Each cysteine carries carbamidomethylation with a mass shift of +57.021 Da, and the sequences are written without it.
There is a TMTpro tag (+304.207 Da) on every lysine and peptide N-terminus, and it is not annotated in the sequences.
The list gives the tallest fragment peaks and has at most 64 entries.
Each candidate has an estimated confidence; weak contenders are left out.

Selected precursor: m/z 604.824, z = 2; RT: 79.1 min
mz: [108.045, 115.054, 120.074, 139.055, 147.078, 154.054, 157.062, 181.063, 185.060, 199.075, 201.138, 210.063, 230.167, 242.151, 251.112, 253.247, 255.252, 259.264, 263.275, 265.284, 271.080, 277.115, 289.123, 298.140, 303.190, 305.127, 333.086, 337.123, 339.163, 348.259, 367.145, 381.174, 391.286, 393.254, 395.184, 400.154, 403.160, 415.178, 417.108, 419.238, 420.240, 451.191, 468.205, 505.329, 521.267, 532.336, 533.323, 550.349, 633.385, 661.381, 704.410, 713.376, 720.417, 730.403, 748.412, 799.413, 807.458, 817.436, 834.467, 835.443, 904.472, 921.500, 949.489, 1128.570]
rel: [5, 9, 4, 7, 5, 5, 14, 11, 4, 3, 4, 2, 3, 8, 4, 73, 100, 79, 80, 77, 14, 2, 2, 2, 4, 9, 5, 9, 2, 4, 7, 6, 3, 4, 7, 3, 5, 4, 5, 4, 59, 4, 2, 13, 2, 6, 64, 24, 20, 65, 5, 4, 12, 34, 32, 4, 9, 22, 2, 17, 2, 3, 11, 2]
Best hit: DLQSSNQL 98%
Elemental formula: C44[13C]7H86N12[15N]2O19
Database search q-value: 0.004
Precursor neutral mass: 1207.633 Da
Cleavage: one end was not made by the enzyme
What each peak is: 242.151 y2-H2O, 420.240 b1, 505.329 a2, 533.323 b2, 633.385 a3, 661.381 b3, 720.417 a4, 730.403 b4-H2O, 748.412 b4, 817.436 b5-H2O, 835.443 b5, 949.489 b6

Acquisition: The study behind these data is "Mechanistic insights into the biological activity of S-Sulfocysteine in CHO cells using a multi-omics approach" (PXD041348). The biological material was derived from Cricetulus griseus. Recorded for this sample: run type: fraction series; strain: CHO-K1 GS; material: cells; extract: tryptic peptides, high pH reversed-phase fraction; fraction: fraction 1. Digestion protease: trypsin. The peptides were measured on timsTOF Pro.